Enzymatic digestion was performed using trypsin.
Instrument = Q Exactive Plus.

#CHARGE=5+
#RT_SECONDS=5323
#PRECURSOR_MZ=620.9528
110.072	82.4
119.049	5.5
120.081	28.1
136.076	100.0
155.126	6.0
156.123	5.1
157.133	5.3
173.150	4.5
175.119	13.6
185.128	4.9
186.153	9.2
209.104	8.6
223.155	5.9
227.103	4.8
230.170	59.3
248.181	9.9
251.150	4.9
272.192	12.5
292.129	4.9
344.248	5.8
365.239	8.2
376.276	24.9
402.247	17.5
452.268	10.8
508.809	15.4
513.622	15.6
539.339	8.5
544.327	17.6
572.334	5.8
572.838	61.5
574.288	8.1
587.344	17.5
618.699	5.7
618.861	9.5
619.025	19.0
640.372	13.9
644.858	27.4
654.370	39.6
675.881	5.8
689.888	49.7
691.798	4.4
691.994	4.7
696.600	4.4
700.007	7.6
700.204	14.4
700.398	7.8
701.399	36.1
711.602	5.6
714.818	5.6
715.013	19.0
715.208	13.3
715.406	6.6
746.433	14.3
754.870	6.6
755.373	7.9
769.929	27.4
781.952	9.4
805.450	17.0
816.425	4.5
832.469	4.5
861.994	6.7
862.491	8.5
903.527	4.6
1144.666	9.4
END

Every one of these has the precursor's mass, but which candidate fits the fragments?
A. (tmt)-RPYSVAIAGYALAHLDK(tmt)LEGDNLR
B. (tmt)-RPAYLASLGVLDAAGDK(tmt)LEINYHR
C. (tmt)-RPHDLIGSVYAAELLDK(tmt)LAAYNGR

Candidate A. Ion matches (b and y): 20 for A, 1 for B and 1 for C.

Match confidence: near certain, 99%
Fragment matches: 110.072 [imm H]; 136.076 [imm Y]; 157.133 [int(AI-CO)]; 175.119 [y1]; 185.128 [int(AI)]; 209.104 [int(AH)]; 223.155 [int(HL-CO)]; 230.170 [cleaved tag]; 251.150 [int(HL)]; 292.129 [int(AGY)]; 402.247 [y3]; 452.268 [b6 2+]; 508.809 [b7 2+]; 513.622 [y11 3+]; 544.327 [b8 2+]; 572.838 [b9 2+]; 587.344 [y8 2+]; 644.858 [y9 2+]; 654.370 [b10 2+]; 689.888 [b11 2+]; 701.399 [y10 2+]; 715.406 [b4-H2O]; 746.433 [b12 2+]; 769.929 [y11 2+]; 781.952 [b13 2+]; 805.450 [y12 2+]; 816.425 [y7]; 861.994 [y13 2+]; 862.491 [y13 2+ iso1]; 903.527 [b6]; 1144.666 [b9]